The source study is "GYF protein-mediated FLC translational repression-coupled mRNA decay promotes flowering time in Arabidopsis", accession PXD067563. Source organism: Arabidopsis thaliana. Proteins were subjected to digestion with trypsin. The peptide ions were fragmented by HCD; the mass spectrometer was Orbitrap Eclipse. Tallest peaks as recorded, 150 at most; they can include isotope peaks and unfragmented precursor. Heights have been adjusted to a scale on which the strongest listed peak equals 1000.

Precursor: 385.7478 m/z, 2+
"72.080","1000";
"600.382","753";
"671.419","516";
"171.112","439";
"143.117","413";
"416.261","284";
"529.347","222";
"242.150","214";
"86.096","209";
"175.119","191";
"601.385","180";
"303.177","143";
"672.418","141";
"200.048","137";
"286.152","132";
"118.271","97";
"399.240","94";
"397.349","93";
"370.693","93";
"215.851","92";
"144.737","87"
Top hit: VAALLQR, secure
Molecular formula: C34H63N11O9
Theoretical neutral mass: 769.4810 Da
Matched intensity: 87%
Cleavages seen: 6 of 6
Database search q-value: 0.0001
Measured neutral mass: 769.481 Da
Interpreted peaks: 72.080 immonium V, 600.382 y5, 671.419 y6, 171.112 b2, 143.117 a2, 416.261 y3, 529.347 y4, 242.150 b3, 86.096 immonium L/I, 175.119 y1, 601.385 y5 isotope, 303.177 y2, 672.418 y6 isotope, 286.152 y2-NH3